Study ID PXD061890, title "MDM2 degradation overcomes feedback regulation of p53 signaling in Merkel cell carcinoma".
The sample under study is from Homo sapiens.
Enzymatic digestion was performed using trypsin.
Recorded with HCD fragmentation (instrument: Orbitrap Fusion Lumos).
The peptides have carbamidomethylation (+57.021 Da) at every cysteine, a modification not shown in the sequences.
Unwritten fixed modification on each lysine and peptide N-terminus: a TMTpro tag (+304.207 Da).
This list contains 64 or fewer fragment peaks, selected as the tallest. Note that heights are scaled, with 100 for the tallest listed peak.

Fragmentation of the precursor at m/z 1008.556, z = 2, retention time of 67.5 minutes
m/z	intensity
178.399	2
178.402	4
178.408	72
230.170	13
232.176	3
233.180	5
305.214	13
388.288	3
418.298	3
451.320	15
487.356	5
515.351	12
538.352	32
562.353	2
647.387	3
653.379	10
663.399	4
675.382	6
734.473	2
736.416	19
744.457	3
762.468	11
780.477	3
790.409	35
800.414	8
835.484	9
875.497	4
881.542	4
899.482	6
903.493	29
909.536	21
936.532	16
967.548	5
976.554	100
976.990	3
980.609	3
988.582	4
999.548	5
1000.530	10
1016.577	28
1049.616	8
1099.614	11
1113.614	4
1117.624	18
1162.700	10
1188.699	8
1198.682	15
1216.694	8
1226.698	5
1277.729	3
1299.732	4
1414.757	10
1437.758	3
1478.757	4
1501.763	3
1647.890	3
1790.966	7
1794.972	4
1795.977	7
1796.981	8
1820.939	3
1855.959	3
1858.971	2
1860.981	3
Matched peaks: 451.320 y1 +K, 538.352 y2 +S, 653.379 y3 +D, 800.414 y4 +M[Oxidation], 899.482 y5 +V, 1000.530 y6 +T, 1113.614 y7 +L, 1226.698 y8 +L, 1501.763 y10 +CD, 515.351 b2 +PL, 675.382 b3 +C, 790.409 b4 +D, 903.493 b5 +L, 1016.577 b6 +L, 1117.624 b7 +T, 1216.694 b8 +V, 1478.757 b10 +M[Oxidation]D, 736.416 y4-CH4SO, 835.484 y5-CH4SO, 936.532 y6-CH4SO, 1049.616 y7-CH4SO, 1162.700 y8-CH4SO, 1277.729 y9-CH4SO, 1437.758 y10-CH4SO, 1099.614 b7-H2O, 1198.682 b8-H2O, 1299.732 b9-CH4SO, 1414.757 b10-CH4SO, 487.356 a2, 647.387 a3, 875.497 a5, 988.582 a6, 1188.699 a8, 976.554 prec-CH4SO++, 999.548 prec-H2O++, 305.214 intact tag
Match: PLCDLLTVM[Oxidation]DSK [near certain]
Modified residues: oxidation on M9
Formula: C75[13C]14H152N16[15N]4O27S2
Cleavages seen: 10 of 11
Neutral mass: 2015.097 Da
Stretches of unproven order: P1-L2